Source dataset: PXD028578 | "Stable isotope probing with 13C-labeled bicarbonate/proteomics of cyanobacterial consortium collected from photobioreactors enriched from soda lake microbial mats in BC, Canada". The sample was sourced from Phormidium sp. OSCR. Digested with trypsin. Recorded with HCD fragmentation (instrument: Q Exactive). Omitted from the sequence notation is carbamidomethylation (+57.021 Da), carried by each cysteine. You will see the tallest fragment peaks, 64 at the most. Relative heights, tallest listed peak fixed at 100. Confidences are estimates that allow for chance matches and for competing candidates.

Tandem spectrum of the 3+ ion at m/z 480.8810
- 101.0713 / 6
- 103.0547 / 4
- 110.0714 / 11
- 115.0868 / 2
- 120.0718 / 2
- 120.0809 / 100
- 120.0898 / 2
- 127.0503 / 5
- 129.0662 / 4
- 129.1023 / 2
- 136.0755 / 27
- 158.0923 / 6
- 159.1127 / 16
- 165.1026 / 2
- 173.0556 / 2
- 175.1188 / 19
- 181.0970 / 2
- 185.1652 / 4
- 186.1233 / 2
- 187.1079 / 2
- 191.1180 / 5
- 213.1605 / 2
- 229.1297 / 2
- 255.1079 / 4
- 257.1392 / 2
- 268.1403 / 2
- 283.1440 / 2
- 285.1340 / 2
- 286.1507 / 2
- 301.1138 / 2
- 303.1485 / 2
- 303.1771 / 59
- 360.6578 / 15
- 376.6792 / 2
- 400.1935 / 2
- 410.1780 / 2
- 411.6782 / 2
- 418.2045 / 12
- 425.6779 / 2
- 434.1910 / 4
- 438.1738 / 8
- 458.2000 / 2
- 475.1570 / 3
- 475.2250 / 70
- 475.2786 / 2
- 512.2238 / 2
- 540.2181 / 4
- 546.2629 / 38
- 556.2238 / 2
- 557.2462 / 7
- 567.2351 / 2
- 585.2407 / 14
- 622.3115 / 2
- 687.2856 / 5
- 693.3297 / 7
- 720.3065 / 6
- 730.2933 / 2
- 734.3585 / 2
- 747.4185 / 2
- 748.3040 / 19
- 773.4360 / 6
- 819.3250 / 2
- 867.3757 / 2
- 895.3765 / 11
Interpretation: DGQHFYFAGDGAR
How sure: 0.99
Modified residues: none; Calculated monoisotopic mass: 1439.6218 Da; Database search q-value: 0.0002; Precursor neutral mass: 1439.621 Da; Order not shown by the fragments: D1-G2, G11-A12
Interpreted peaks:
- y1, 175.1188
- y3, 303.1771
- y4, 418.2045
- y5, 475.2250
- y6, 546.2629
- y7, 693.3297
- b2, 173.0556
- b3, 301.1138
- b4, 438.1738
- b5, 585.2407
- b6, 748.3040
- b7, 895.3765
- b9 2+, 512.2238
- y1-NH3, 158.0923
- y2-NH3, 229.1297
- y3-NH3, 286.1507
- y4-H2O, 400.1935
- y5-NH3, 458.2000
- b5-H2O, 567.2351
- b6-H2O, 730.2933
- a4, 410.1780
- a5, 557.2462
- a6, 720.3065
- a7, 867.3757
- int AG, 129.0662
- int HF-CO, 257.1392
- int HF, 285.1340
- Q immonium, 101.0713
- H immonium, 110.0714
- F immonium, 120.0809
- Y immonium, 136.0755